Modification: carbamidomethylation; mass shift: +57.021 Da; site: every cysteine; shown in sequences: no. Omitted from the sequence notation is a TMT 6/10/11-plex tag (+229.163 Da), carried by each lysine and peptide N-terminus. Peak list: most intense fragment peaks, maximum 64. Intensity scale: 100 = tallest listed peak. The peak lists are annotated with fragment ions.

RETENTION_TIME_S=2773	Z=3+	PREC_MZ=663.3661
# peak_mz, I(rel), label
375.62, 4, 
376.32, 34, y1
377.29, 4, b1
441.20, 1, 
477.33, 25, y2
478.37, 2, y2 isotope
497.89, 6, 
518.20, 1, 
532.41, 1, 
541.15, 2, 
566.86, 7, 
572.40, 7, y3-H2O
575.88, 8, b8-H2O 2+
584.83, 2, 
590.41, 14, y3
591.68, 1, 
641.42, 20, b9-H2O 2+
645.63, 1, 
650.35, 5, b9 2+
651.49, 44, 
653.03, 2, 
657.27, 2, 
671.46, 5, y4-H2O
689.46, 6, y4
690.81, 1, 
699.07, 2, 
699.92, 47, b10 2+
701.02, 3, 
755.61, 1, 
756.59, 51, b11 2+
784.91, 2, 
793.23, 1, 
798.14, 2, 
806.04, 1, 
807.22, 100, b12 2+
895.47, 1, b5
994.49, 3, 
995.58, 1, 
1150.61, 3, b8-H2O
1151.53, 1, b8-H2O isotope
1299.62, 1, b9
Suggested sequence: FYPEEVSSMVLTK
Chance of being right: 99%
Calculated monoisotopic mass: 1987.0742 Da | Explained intensity: 78% | Bond coverage: 6 of 12 | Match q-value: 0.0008 | Order not shown by the fragments: Y2-E5, V6-M9

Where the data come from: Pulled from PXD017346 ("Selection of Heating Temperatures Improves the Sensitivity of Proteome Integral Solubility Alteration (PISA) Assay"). The biological material was derived from Homo sapiens. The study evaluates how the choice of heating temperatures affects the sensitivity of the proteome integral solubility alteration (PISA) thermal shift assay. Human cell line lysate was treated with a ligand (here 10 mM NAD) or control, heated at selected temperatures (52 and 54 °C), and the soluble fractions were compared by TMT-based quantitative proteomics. The sample: material: cell line lysate. Digestion was done with trypsin. Spectra were recorded on Orbitrap Fusion using CID fragmentation. Fragments were measured at unit resolution, so match them within 0.5 m/z.